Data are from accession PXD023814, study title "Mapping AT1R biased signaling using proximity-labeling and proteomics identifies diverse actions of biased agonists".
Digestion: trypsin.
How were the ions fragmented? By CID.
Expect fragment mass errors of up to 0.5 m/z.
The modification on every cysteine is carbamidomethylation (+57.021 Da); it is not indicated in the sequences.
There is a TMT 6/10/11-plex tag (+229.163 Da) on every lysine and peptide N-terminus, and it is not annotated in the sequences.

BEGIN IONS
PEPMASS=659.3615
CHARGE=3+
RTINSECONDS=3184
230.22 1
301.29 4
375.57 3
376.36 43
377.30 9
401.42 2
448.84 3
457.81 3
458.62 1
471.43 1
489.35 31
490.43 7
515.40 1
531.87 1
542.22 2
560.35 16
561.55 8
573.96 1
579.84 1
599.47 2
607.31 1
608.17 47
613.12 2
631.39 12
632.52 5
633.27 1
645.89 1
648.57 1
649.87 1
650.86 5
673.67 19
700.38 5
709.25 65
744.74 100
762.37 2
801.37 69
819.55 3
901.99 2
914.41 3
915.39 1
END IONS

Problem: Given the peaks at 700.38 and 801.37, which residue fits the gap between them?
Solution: The residue mass of threonine (T) is 101.05, which matches the gap of 100.99.

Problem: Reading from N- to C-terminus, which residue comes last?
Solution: Lysine (K)

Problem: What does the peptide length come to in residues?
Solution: The peptide is 15 residues long.

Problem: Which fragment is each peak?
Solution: [(376.36, "y1 +K"), (489.35, "y2 +L"), (560.35, "y3 +A"), (631.39, "y4 +A"), (762.37, "y5 +M"), (819.55, "y6 +G"), (301.29, "b1 +A"), (700.38, "b5"), (801.37, "b6 +T"), (914.41, "b7 +I"), (457.81, "b7^2"), (608.17, "b10^2 +DQG"), (673.67, "b11^2 +M"), (709.25, "b12^2 +A"), (744.74, "b13^2 +A"), (448.84, "b7-H2O^2"), (377.30, "y1 iso1"), (490.43, "y2 iso1"), (632.52, "y4 iso1"), (915.39, "b7 iso1")]

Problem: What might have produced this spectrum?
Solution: APGMNTIDQGMAALK
Conf.: almost certain
Competing matches: none in contention

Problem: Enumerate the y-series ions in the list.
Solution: y1, y2, y3, y4, y5 and y6.

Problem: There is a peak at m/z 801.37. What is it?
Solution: That's b6 at m/z 801.37, in other words the first 6 residues (APGMNT), charge 1+.

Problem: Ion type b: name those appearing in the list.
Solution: b1, b5, b6, b7, b10, b11, b12 and b13.

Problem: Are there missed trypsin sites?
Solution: No.